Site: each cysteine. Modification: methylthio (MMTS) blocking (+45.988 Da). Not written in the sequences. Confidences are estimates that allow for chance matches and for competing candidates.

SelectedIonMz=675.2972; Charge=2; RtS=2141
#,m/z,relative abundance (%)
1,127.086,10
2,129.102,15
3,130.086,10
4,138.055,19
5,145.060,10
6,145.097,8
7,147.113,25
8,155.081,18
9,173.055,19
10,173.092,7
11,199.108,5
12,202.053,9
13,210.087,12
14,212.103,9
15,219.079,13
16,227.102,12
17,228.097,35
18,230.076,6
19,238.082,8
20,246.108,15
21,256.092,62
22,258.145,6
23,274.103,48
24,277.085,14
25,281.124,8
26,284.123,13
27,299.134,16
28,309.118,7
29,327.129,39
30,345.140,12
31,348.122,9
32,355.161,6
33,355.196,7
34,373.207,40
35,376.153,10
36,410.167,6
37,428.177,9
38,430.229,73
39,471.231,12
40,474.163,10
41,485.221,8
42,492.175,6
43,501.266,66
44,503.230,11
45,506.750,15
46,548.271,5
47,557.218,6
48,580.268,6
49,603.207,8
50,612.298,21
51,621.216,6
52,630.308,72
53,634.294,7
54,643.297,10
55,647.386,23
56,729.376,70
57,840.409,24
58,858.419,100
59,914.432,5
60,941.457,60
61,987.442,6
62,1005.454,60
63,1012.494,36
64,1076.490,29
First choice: DGTAM[+15.9949]EVEAGPEK [99%]
Mods: oxidation on M5
Molecular formula: C54H88N14O24S
Monoisotopic mass: 1348.5817 Da
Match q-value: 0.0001
Source protein: 26S proteasome non-ATPase regulatory subunit 1 homolog (AXG93_2458s1040, A0A176VH78)
Protein positions: 990-1002
Neutral mass: 1348.580 Da
Residues whose order the peaks leave open: D1-G2, P11-E12
Annotation: {"127.09": "int GP-CO", "129.10": "y1-H2O", "130.09": "y1-NH3", "145.06": "a2", "145.10": "int TA-CO", "147.11": "y1", "155.08": "int GP", "173.06": "b2", "173.09": "int TA", "199.11": "int PE-CO", "219.08": "int AM[+15.9949]", "227.10": "int PE", "246.11": "a3", "256.09": "b3-H2O", "258.15": "y2-H2O", "274.10": "b3", "277.09": "int M[+15.9949]E", "284.12": "int GPE", "327.13": "b4-H2O", "345.14": "b4", "348.12": "int AM[+15.9949]E", "355.16": "int EAGP", "355.20": "y3-H2O", "373.21": "y3", "376.15": "int M[+15.9949]EV", "428.18": "b5-CH4SO", "430.23": "y4", "471.23": "y9-CH4SO^2", "474.16": "b5-H2O", "492.18": "b5", "501.27": "y5", "503.23": "y9^2", "557.22": "b6-CH4SO", "580.27": "y11-H2O^2", "603.21": "b6-H2O", "612.30": "y6-H2O", "621.22": "b6", "630.31": "y6", "643.30": "p-CH4SO^2", "729.38": "y7", "840.41": "y8-H2O", "858.42": "y8", "941.46": "y9-CH4SO", "987.44": "y9-H2O", "1005.45": "y9", "1012.49": "y10-CH4SO", "1076.49": "y10"}

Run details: Species sampled: Marchantia polymorpha. Protein cleavage by trypsin. Which instrument and fragmentation? Orbitrap Exploris 480 and HCD.